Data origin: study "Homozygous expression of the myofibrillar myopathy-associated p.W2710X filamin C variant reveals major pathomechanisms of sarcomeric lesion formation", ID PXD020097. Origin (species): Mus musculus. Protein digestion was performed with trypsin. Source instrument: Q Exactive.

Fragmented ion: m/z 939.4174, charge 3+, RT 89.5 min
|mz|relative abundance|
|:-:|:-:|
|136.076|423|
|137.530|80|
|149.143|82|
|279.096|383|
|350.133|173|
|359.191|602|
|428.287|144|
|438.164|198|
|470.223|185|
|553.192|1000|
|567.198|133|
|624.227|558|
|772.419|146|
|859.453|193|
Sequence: [-17.0265]-QYYDAIC[+57.0215]SGEIC[+57.0215]NTEGISSVVQPDK
Reliability: 0.90
Modifications: cyclisation to pyroglutamate on the N-terminus, carbamidomethylation on C7 and carbamidomethylation on C12; Error: -0.5 ppm; Explained intensity: 90%; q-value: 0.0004; Taxon: Mus musculus; Neutral mass: 2815.230 Da; Order not fixed by the main ion series: Q1-Y3, I6-I17, S19-Q22, P23-K25
Annotation:
359.191,y3+
772.419,y7+
859.453,y8+
438.164,b3+
553.192,b4+
624.227,b5+
470.223,y4-NH3+
279.096,internal YD
350.133,internal YDA
136.076,imm Y